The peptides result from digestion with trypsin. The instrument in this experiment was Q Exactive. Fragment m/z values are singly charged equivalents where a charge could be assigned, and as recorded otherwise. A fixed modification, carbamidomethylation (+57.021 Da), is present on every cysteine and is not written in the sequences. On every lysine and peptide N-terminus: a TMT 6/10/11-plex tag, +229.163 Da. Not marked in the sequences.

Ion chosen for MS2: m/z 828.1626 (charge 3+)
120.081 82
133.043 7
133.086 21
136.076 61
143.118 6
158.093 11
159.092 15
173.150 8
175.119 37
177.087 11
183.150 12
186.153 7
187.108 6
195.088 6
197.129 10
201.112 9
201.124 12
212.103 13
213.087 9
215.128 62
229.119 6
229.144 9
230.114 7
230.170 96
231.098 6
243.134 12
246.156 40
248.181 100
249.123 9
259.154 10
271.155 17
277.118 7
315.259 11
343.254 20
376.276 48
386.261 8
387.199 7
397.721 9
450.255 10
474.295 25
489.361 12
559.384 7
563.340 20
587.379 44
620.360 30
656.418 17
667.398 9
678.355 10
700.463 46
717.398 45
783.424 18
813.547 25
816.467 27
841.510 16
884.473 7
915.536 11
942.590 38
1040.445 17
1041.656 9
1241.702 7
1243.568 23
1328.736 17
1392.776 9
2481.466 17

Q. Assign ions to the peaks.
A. 175.119 is y1 +R, 387.199 is y3 +PD, 841.510 is y5 +PK, 1241.702 is y9, 1328.736 is y10 +S, 343.254 is b1 +L, 474.295 is b2 +M, 587.379 is b3 +L, 700.463 is b4 +L, 813.547 is b5 +L, 942.590 is b6 +E, 1041.656 is b7 +V, 158.093 is y1-NH3, 315.259 is a1, 559.384 is a3, 667.398 is int PKPD, 230.170 is tag ion

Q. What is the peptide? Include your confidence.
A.
  LMLLLEVISGETLPKPDR [0.99]

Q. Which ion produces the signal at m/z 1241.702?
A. That's y9 at m/z 1241.702, in other words the last 9 residues (GETLPKPDR), charge 1+.

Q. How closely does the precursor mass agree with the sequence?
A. The calculated m/z comes out at 828.1621, for an error of +0.5 ppm.

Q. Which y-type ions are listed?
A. y1, y3, y5, y9 and y10.